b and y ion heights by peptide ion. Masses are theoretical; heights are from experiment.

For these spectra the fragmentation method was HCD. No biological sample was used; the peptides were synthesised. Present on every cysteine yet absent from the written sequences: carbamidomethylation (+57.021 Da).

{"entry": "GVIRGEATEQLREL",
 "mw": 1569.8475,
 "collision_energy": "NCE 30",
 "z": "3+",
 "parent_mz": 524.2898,
 "peak_list": {"132.102": [31, "y1"], "157.097": [11, "b2"], "306.677": [2, "b6(2+)"], "329.698": [6, "y5(2+)"], "392.719": [7, "b8(2+)"], "417.246": [46, "y3"], "426.282": [5, "b4"], "444.743": [3, "y7(2+)"], "457.241": [6, "b9(2+)"], "530.330": [73, "y4"], "612.346": [29, "b6"], "651.344": [4, "y11(2+)"], "655.862": [17, "b12(2+)"], "658.388": [100, "y5"], "683.383": [56, "b7"], "707.886": [49, "y12(2+)"], "720.384": [23, "b13(2+)"], "757.420": [7, "y13(2+)"], "784.431": [33, "b8"], "787.431": [44, "y6"], "888.479": [8, "y7"], "913.474": [22, "b9"], "1041.532": [7, "b10"]}}

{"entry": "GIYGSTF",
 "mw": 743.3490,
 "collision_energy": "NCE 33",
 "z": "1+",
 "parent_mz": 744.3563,
 "peak_list": {"166.086": [29, "y1"], "171.113": [33, "b2"], "267.134": [100, "y2"], "334.176": [32, "b3"], "354.166": [17, "y3"], "391.198": [23, "b4"], "478.230": [13, "b5"], "574.251": [31, "y5"]}}

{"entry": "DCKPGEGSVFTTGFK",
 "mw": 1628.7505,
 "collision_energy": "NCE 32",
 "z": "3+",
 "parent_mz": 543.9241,
 "peak_list": {"147.113": [9, "y1"], "276.065": [13, "b2"], "294.181": [7, "y2"], "344.142": [3, "b6(2+)"], "350.687": [6, "y6(2+)"], "351.203": [16, "y3"], "372.653": [1, "b7(2+)"], "400.221": [1, "y7(2+)"], "404.160": [2, "b3"], "416.169": [4, "b8(2+)"], "452.250": [27, "y4"], "553.298": [49, "y5"], "613.806": [5, "y12(2+)"], "677.854": [14, "y13(2+)"], "687.277": [2, "b6"], "700.366": [100, "y6"], "744.298": [5, "b7"], "757.869": [1, "y14(2+)"], "799.435": [17, "y7"], "831.330": [18, "b8"], "886.467": [5, "y8"], "930.399": [5, "b9"], "943.488": [6, "y9"], "1129.552": [2, "y11"], "1226.605": [3, "y12"]}}

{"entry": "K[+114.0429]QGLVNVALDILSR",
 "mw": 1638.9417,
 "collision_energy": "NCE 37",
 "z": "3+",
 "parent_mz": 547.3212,
 "peak_list": {"175.119": [15, "y1"], "262.151": [14, "y2"], "320.692": [2, "b5(2+)"], "371.204": [8, "b2"], "375.235": [28, "y3"], "377.714": [10, "b6(2+)"], "427.248": [7, "b7(2+)"], "428.225": [4, "b3"], "462.767": [1, "b8(2+)"], "488.319": [69, "y4"], "541.309": [31, "b4"], "603.346": [97, "y5"], "640.378": [33, "b5"], "699.409": [2, "y13(2+)"], "716.430": [100, "y6"], "754.421": [86, "b6"], "787.467": [73, "y7"], "853.489": [11, "b7"], "886.536": [8, "y8"], "924.526": [8, "b8"], "1000.579": [4, "y9"], "1152.637": [1, "b10"]}}

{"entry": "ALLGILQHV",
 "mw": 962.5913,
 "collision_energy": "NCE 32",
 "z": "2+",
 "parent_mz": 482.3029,
 "peak_list": {"185.128": [77, "b2"], "255.145": [91, "y2"], "298.213": [10, "b3"], "305.190": [3, "y5(2+)"], "355.234": [14, "b4"], "383.204": [17, "y3"], "390.242": [5, "y7(2+)"], "468.318": [2, "b5"], "496.288": [39, "y4"], "609.372": [17, "y5"], "666.393": [100, "y6"], "779.477": [57, "y7"]}}

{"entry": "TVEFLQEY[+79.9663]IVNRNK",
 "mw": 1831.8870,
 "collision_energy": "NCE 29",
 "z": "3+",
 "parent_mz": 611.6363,
 "peak_list": {"147.113": [3, "y1"], "201.123": [52, "b2"], "261.156": [7, "y2"], "330.166": [11, "b3"], "417.257": [5, "y3"], "477.234": [2, "b4"], "493.745": [3, "y7(2+)"], "531.300": [14, "y4"], "558.266": [11, "y8(2+)"], "590.318": [1, "b5"], "622.295": [16, "y9(2+)"], "630.368": [13, "y5"], "678.837": [42, "y10(2+)"], "743.452": [15, "y6"], "752.371": [49, "y11(2+)"], "816.893": [100, "y12(2+)"], "866.427": [9, "y13(2+)"], "986.482": [10, "y7"], "1115.525": [13, "y8"], "1243.583": [4, "y9"], "1356.667": [2, "y10"]}}

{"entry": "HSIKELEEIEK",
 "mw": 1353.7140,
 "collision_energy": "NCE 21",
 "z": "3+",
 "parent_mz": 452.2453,
 "peak_list": {"147.113": [45, "y1"], "225.098": [17, "b2"], "233.642": [4, "b4(2+)"], "276.155": [10, "y2"], "298.164": [32, "b5(2+)"], "338.182": [13, "b3"], "354.706": [43, "b6(2+)"], "380.708": [14, "y6(2+)"], "389.239": [16, "y3"], "419.227": [17, "b7(2+)"], "445.229": [4, "y7(2+)"], "466.277": [18, "b4"], "483.748": [25, "b8(2+)"], "509.277": [12, "y8(2+)"], "518.282": [31, "y4"], "540.290": [33, "b9(2+)"], "565.819": [18, "y9(2+)"], "595.320": [8, "b5"], "604.812": [71, "b10(2+)"], "609.335": [100, "y10(2+)"], "647.325": [46, "y5"], "708.404": [3, "b6"], "760.409": [33, "y6"], "889.451": [12, "y7"], "966.489": [5, "b8"]}}

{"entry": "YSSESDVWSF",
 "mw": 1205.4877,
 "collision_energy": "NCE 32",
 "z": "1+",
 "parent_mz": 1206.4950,
 "peak_list": {"251.103": [44, "b2"], "253.118": [10, "y2"], "338.135": [12, "b3"], "439.198": [33, "y3"], "467.177": [41, "b4"], "554.209": [16, "b5"], "669.236": [100, "b6"], "768.305": [49, "b7"], "954.384": [35, "b8"], "1041.416": [29, "b9"]}}

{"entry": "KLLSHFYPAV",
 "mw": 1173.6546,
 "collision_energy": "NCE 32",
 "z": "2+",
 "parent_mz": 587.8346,
 "peak_list": {"118.086": [6, "y1"], "189.123": [9, "y2"], "242.186": [4, "b2"], "286.176": [100, "y3"], "290.184": [6, "b5(2+)"], "355.270": [3, "b3"], "363.719": [12, "b6(2+)"], "442.302": [4, "b4"], "445.250": [22, "b7(2+)"], "449.239": [11, "y4"], "493.777": [16, "b8(2+)"], "529.295": [15, "b9(2+)"], "579.361": [23, "b5"], "726.430": [28, "b6"], "820.399": [3, "y7"], "889.493": [70, "b7"], "933.483": [5, "y8"], "1046.567": [3, "y9"], "1057.583": [10, "b9"]}}

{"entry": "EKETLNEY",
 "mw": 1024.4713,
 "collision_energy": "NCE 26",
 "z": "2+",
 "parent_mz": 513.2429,
 "peak_list": {"182.081": [100, "y1"], "258.145": [4, "b2"], "311.124": [11, "y2"], "387.187": [6, "b3"], "425.167": [13, "y3"], "488.235": [7, "b4"], "601.319": [9, "b5"], "715.362": [15, "b6"], "844.405": [17, "b7"]}}